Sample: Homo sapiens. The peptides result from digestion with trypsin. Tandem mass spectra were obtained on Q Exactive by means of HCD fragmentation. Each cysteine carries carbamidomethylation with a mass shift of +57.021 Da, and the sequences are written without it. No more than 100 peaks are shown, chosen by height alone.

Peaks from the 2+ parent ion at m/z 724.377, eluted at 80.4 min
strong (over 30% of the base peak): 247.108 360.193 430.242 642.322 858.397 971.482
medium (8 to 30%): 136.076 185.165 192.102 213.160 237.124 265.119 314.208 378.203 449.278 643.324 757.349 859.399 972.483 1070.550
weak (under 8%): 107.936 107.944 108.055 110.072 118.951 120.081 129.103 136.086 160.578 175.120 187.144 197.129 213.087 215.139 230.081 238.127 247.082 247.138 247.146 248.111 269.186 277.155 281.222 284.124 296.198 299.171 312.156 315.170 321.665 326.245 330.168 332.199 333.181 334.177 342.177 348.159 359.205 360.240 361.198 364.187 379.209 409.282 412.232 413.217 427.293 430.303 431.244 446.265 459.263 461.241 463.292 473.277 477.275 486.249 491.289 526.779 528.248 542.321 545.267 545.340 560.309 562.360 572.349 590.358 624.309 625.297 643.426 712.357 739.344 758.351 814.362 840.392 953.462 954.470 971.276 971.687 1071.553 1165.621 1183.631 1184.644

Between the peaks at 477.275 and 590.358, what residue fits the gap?
With a residue mass of 113.084, leucine or isoleucine (L/I) matches the gap of 113.083.

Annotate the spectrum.
642.32	y6
430.24	y4
360.19	b3-H2O
971.48	y9
247.11	b2-H2O
858.40	y8
643.32	y6 iso1
265.12	b2
1070.55	y10
378.20	b3
185.17	LV-CO internal
972.48	y9 iso1
136.08	immonium Y
237.12	a2
213.16	LV internal
757.35	y7
314.21	TLV internal
449.28	a4
859.40	y8 iso1
215.14	TL internal
359.21	y3
1183.63	y11
431.24	y4 iso1
1071.55	y10 iso1
477.28	b4
361.20	b3-H2O iso1
187.14	TL-CO internal
175.12	y1
342.18	y3-NH3
625.30	y6-NH3
459.26	b4-H2O
296.20	TLV-H2O internal
321.67	y6²⁺
1184.64	y11 iso1
248.11	b2-H2O iso1
427.29	TLVL internal
413.22	y4-NH3
758.35	y7 iso1
379.21	b3 iso1
545.27	y5
326.25	LVL internal
572.35	b5-H2O
213.09	DP internal
840.39	y8-H2O
312.16	LTD-H2O internal
412.23	y4-H2O
197.13	TL-H2O internal
624.31	y6-H2O
590.36	b5
562.36	a5
330.17	LTD internal
238.13	a2 iso1
739.34	y7-H2O
1165.62	y11-H2O
526.78	y10-H2O²⁺
284.12	PDA internal
528.25	y5-NH3
486.25	y9²⁺

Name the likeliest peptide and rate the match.
1) YTLVLTDPDAPSR: confident

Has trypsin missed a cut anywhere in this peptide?
No.

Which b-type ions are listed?
b2, b3, b4 and b5.